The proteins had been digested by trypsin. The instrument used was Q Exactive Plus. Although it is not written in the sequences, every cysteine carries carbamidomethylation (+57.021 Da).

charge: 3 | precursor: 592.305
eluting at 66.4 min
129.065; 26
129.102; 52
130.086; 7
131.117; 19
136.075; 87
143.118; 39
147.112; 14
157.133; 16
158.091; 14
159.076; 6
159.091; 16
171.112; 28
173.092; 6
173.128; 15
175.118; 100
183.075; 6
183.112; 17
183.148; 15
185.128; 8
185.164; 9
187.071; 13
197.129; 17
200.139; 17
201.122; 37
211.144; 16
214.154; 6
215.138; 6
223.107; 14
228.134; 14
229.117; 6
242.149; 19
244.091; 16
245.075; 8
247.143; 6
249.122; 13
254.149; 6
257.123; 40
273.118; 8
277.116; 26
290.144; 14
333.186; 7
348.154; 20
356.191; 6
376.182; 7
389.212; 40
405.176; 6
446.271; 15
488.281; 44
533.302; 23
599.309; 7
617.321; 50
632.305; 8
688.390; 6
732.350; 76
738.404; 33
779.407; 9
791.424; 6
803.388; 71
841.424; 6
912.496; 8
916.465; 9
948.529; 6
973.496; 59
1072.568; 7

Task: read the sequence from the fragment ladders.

The neutral mass of the precursor (m/z 592.305, 3+) is 1773.893 Da.

y-ion series, C-terminus onward, starting at 19.018 (water plus a proton):
y1 175.118: +156.100 = R
y2 290.144: +115.026 = D
y3 389.212: +99.068 = V
y4 488.281: +99.069 = V
y5 617.321: +129.040 = E
y6 732.350: +115.029 = D
y7 803.388: +71.038 = A
y8 916.465: +113.077 = L/I
y9 973.496: +57.031 = G
y10 1072.568: +99.072 = V
From the final y ion to the whole peptide (MH+): 702.33 = unidentified residues

For the b series, read from the N-terminus and start from a proton (1.007):
b? 129.065: +128.058 = a gap, perhaps Q, or A + G
b? 257.123: +128.058 = Q
b? 356.191: +99.068 = V
b? 632.305: +276.114 = a gap, perhaps E + F

b 632.305 plus y 1072.568 differs from the neutral mass plus two protons by 71.03 = A

Together the steps give (128.058 Da)QV(276.114 Da)AVGLADEVVDR, with each open stretch written as its mass. Each L may be isoleucine.

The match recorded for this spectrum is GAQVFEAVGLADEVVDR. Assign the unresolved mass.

The gap of 128.058 is GA, calculated 128.059.
The gap of 276.114 is FE, calculated 276.111.
Its calculated mass is 1773.890 Da, and the precursor gives 1773.893.

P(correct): 99%
Fragment matches: y1 175.12; y2 290.14; y3 389.21; y4 488.28; y5 617.32; y6 732.35; y7 803.39; y8 916.47; y9 973.50; y10 1072.57; b2 129.07; b3 257.12; b4 356.19; b6 632.31; y1-NH3 158.09; y2-NH3 273.12; y5-H2O 599.31; b9-H2O 841.42; internal AV-CO 143.12; internal LA-CO 157.13; internal AD-CO 159.08; internal AV 171.11; internal LA 185.13; internal AD 187.07; internal QV-CO 200.14; internal EV-CO 201.12; internal QV 228.13; internal EV 229.12; internal GLA 242.15; internal DE 245.08; internal VF 247.14; internal FE-CO 249.12; internal FE 277.12; internal FEA 348.15; internal VFE 376.18